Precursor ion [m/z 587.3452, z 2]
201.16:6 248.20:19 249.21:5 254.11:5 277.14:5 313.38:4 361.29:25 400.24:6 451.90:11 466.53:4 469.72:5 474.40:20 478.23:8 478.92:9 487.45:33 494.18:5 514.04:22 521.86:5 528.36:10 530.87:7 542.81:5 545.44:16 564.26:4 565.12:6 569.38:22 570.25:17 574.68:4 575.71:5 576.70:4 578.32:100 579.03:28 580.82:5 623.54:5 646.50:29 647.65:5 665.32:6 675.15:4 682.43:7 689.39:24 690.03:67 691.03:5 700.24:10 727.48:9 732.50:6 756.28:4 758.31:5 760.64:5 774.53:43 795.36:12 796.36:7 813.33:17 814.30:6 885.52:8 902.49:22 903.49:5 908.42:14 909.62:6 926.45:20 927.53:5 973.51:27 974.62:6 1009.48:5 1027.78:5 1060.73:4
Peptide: LSAQQTALITK
Confidence: 0.99
Modified residues: none
Precursor mass error: -0.5 ppm
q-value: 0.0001
Measured neutral mass: 1172.676 Da
Residues the ladder does not order: T10-K11
Peak assignments: 248.20 [y2], 361.29 [y3], 474.40 [y4], 545.44 [y5], 646.50 [y6], 774.53 [y7], 902.49 [y8], 451.90 [y8++], 973.51 [y9], 487.45 [y9++], 1060.73 [y10], 530.87 [y10++], 201.16 [b2], 400.24 [b4], 528.36 [b5], 926.45 [b9], 885.52 [y8-NH3], 254.11 [b3-H2O], 682.43 [b7-H2O], 578.32 [parent-H2O++], 647.65 [y6 iso1], 903.49 [y8 iso1], 927.53 [b9 iso1], 974.62 [y9 iso1]

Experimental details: The study covers Bathymodiolus thermophilus and Bathymodiolus azoricus. Experimental condition: material: gill tissue. Protease used: trypsin. Expect fragment mass errors of up to 0.5 m/z.